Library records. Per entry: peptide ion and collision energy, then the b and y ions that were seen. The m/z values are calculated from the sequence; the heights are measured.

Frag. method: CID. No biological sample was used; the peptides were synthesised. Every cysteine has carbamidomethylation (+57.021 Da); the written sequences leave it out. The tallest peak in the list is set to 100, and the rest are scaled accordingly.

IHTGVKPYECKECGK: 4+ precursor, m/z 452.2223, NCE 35
147.113 : 0.8 "y1"
182.586 : 0.1 "y3++"
204.134 : 1.2 "y2"
205.113 : 1.7 "b4++"
212.799 : 0.2 "b6+++"
245.150 : 0.1 "b7+++"
247.107 : 0.5 "y4++"
251.150 : 24.1 "b2"
261.116 : 2.0 "y6+++"
304.130 : 0.5 "y7+++"
311.155 : 1.8 "y5++"
318.695 : 1.1 "b6++"
352.198 : 4.0 "b3"
358.485 : 1.7 "y8+++"
364.165 : 4.4 "y3"
367.221 : 1.3 "b7++"
391.170 : 100.0 "y6++"
409.219 : 3.8 "b4"
433.534 : 10.3 "y10+++"
438.561 : 4.8 "b11+++"
455.691 : 0.7 "y7++"
466.557 : 0.9 "y11+++"
481.575 : 2.7 "b12+++"
485.564 : 13.9 "y12+++"
493.208 : 7.8 "y4"
508.288 : 13.9 "b5"
513.274 : 29.8 "b9++"
534.918 : 4.1 "b13+++"
537.223 : 9.9 "y8++"
553.925 : 13.7 "b14+++"
564.933 : 58.7 "y14+++"
585.750 : 82.9 "y9++"
593.290 : 3.6 "b10++"
621.302 : 5.2 "y5"
636.383 : 2.4 "b6"
649.797 : 5.5 "y10++"
657.337 : 1.5 "b11++"
699.331 : 1.7 "y11++"
721.858 : 0.3 "b12++"
727.842 : 4.5 "y12++"
733.436 : 0.3 "b7"
778.366 : 2.0 "y13++"
781.333 : 1.9 "y6"
801.874 : 0.1 "b13++"
830.385 : 0.1 "b14++"
896.499 : 0.1 "b8"
910.376 : 1.3 "y7"
1025.542 : 0.2 "b9"
1073.439 : 0.2 "y8"
1170.492 : 0.3 "y9"
1185.572 : 0.1 "b10"

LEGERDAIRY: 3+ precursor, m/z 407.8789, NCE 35
169.595 : 0.7 "y2++"
226.137 : 1.8 "y3++"
243.134 : 69.6 "b2"
261.655 : 0.3 "y4++"
293.153 : 1.3 "b5++"
300.155 : 1.2 "b3"
386.185 : 1.1 "b7++"
397.219 : 3.0 "y6++"
429.198 : 0.9 "b4"
442.727 : 0.1 "b8++"
451.266 : 5.2 "y3"
490.251 : 100.0 "y8++"
520.778 : 2.2 "b9++"
522.303 : 5.9 "y4"
585.299 : 0.3 "b5"
637.330 : 1.4 "y5"
700.326 : 0.2 "b6"
771.363 : 0.3 "b7"
884.447 : 0.1 "b8"

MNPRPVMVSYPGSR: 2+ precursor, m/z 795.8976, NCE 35
246.091 : 6.1 "b2"
262.151 : 1.8 "y2"
319.172 : 1.5 "y3"
343.143 : 4.3 "b3"
383.198 : 14.7 "y7++"
413.707 : 3.1 "b7++"
416.225 : 13.7 "y4"
463.241 : 1.4 "b8++"
498.253 : 7.7 "y9++"
499.245 : 20.2 "b4"
506.757 : 3.0 "b9++"
546.779 : 3.7 "y10++"
579.289 : 8.2 "y5"
588.289 : 5.2 "b10++"
596.297 : 6.3 "b5"
624.830 : 11.3 "y11++"
636.815 : 6.0 "b11++"
665.326 : 19.9 "b12++"
666.321 : 18.9 "y6"
673.356 : 54.1 "y12++"
695.366 : 7.2 "b6"
730.377 : 13.1 "y13++"
765.389 : 77.9 "y7"
826.406 : 4.6 "b7"
896.429 : 11.1 "y8"
925.475 : 7.5 "b8"
995.498 : 5.1 "y9"
1012.507 : 13.3 "b9"
1092.551 : 100.0 "y10"
1175.570 : 45.4 "b10"
1248.652 : 8.3 "y11"
1272.623 : 1.4 "b11"
1329.644 : 7.3 "b12"
1345.704 : 1.2 "y12"
1416.676 : 8.6 "b13"

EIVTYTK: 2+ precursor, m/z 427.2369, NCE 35
147.113 : 2.3 "y1"
243.134 : 4.3 "b2"
248.160 : 24.0 "y2"
256.639 : 0.1 "y4++"
306.174 : 15.9 "y5++"
342.202 : 1.0 "b3"
411.224 : 51.2 "y3"
443.250 : 0.1 "b4"
512.271 : 100.0 "y4"
611.340 : 29.0 "y5"
707.361 : 0.2 "b6"
724.424 : 0.2 "y6"

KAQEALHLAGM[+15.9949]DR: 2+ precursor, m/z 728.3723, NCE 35
290.146 : 2.6 "y2"
321.184 : 0.7 "b6++"
328.198 : 3.7 "b3"
339.666 : 1.0 "y6++"
408.195 : 1.2 "y7++"
437.181 : 5.5 "y3"
446.256 : 0.9 "b8++"
457.241 : 8.3 "b4"
494.203 : 21.0 "y4"
500.256 : 1.1 "y9++"
510.285 : 10.8 "b10++"
528.278 : 10.8 "b5"
565.240 : 28.5 "y5"
583.803 : 1.2 "b11++"
628.806 : 11.9 "y11++"
641.316 : 33.5 "b12++"
641.362 : 33.5 "b6"
664.325 : 100.0 "y12++"
678.324 : 38.6 "y6"
778.421 : 23.9 "b7"
815.383 : 58.2 "y7"
891.505 : 32.8 "b8"
928.467 : 25.6 "y8"
962.542 : 24.3 "b9"
999.504 : 23.4 "y9"
1019.563 : 4.5 "b10"
1128.547 : 9.7 "y10"
1166.599 : 3.0 "b11"
1256.605 : 1.7 "y11"
1281.626 : 20.4 "b12"
1327.642 : 2.6 "y12"

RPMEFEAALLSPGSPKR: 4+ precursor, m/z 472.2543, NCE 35
152.111 : 0.1 "y2++"
163.104 : 0.1 "y4+++"
175.119 : 3.2 "y1"
182.112 : 0.1 "y5+++"
214.462 : 0.5 "y6+++"
243.473 : 1.6 "y7+++"
244.153 : 2.3 "y4++"
254.161 : 3.2 "b2"
281.168 : 0.7 "y8+++"
303.214 : 1.0 "y2"
318.863 : 10.9 "y9+++"
321.190 : 14.6 "y6++"
331.160 : 4.0 "b5++"
342.542 : 9.9 "y10+++"
364.706 : 52.5 "y7++"
366.221 : 22.9 "y11+++"
385.202 : 5.7 "b3"
395.681 : 24.0 "b6++"
400.267 : 1.9 "y3"
409.235 : 4.0 "y12+++"
421.248 : 89.6 "y8++"
431.200 : 38.7 "b7++"
458.258 : 10.2 "y13+++"
466.718 : 17.8 "b8++"
477.790 : 8.9 "y9++"
487.299 : 1.8 "y4"
501.272 : 2.1 "y14+++"
513.309 : 43.9 "y10++"
514.244 : 16.4 "b4"
523.260 : 100.0 "b9++"
544.320 : 3.3 "y5"
544.952 : 7.2 "y15+++"
548.827 : 40.2 "y11++"
571.299 : 2.1 "b16+++"
577.303 : 1.0 "y16+++"
579.802 : 39.9 "b10++"
613.349 : 8.0 "y12++"
623.318 : 6.7 "b11++"
641.373 : 6.7 "y6"
661.313 : 5.1 "b5"
671.845 : 0.7 "b12++"
686.883 : 1.8 "y13++"
700.356 : 1.8 "b13++"
728.405 : 7.3 "y7"
743.872 : 0.9 "b14++"
751.404 : 0.2 "y14++"
790.355 : 5.9 "b6"
792.398 : 1.1 "b15++"
841.489 : 0.4 "y8"
861.392 : 5.9 "b7"
932.429 : 7.7 "b8"
1045.514 : 1.7 "b9"
1158.598 : 0.1 "b10"

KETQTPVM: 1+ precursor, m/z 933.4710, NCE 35
346.180 : 21.3 "y3"
359.193 : 35.1 "b3"
447.227 : 16.5 "y4"
487.251 : 11.2 "b4"
575.286 : 4.8 "y5"
588.299 : 93.3 "b5"
676.333 : 5.6 "y6"
685.352 : 7.4 "b6"
784.420 : 100.0 "b7"
805.376 : 4.9 "y7"